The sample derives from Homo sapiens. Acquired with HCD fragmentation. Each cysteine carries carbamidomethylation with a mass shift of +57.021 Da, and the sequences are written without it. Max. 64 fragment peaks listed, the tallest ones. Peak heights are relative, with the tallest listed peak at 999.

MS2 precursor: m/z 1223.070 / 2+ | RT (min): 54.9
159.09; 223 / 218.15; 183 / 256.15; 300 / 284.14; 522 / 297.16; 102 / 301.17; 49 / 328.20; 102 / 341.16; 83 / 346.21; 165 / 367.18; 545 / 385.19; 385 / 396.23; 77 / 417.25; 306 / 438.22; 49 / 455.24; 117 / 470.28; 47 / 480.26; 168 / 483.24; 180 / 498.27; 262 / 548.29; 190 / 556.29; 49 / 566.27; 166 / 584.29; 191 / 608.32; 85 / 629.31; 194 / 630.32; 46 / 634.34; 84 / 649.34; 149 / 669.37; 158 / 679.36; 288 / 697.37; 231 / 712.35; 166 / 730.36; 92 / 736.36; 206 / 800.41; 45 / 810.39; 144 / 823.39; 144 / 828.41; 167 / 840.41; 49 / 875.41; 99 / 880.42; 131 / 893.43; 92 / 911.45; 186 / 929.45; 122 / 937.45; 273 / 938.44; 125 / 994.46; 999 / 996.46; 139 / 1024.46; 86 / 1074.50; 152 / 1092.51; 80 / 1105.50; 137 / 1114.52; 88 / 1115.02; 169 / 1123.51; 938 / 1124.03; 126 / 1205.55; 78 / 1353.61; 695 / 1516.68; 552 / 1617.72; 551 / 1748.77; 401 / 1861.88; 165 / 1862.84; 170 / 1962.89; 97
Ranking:
* AGAPWTLMTYMVEGGGSSTMAQAK (almost certain)
PTMs: none; Monoisotopic mass: 2444.1174 Da; Bond coverage: 18 of 23; Protein match: Uroporphyrinogen decarboxylase (UROD, P06132); Protein's organism: Homo sapiens; Measured neutral mass: 2444.125 Da; Order not fixed by the main ion series: A1-P4, M11-V12, A23-K24
Ion assignments:
immonium W	159.09
y2	218.15
internal PW-CO	256.15
internal PW	284.14
b4	297.16
y3-H2O	328.20
y3	346.21
internal PWT-H2O	367.18
internal PWT	385.19
y4	417.25
a5	455.24
b5	483.24
internal PWTL	498.27
y5	548.29
a6	556.29
b6-H2O	566.27
b6	584.29
internal PWTLM	629.31
y6	649.34
a7	669.37
b7-H2O	679.36
b7	697.37
internal PWTLMT	730.36
y7	736.36
a8	800.41
b8-H2O	810.39
y8	823.39
b8	828.41
y9	880.42
b9-H2O	911.45
b9	929.45
y10	937.45
y11	994.46
b10-H2O	1074.50
b10	1092.51
y12-H2O	1105.50
y21-H2O^2	1114.52
y21-NH3^2	1115.02
y12	1123.51
b11-H2O	1205.55
y14	1353.61
y15	1516.68
y16	1617.72
y17	1748.77
y18	1861.88
y19	1962.89